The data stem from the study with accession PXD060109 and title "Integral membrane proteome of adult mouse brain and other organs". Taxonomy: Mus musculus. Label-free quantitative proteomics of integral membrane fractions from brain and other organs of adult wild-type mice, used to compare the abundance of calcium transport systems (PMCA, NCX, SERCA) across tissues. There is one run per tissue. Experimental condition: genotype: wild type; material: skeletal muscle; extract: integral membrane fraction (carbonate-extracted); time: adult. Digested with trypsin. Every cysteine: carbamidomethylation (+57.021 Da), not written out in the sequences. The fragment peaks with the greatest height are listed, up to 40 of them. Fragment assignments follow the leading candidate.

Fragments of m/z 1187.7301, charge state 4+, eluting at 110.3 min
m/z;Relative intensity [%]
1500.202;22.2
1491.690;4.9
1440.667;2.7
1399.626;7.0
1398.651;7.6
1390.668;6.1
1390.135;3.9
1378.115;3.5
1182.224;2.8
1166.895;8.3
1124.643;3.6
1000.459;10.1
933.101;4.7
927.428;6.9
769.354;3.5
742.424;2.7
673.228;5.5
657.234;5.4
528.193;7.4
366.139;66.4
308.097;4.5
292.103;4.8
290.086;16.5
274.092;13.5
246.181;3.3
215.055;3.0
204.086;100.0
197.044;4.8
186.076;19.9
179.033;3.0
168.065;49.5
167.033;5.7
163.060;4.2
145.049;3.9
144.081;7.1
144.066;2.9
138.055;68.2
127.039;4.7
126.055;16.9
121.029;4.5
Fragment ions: none
Likeliest peptide: not identified
Observed mass: 4746.891 Da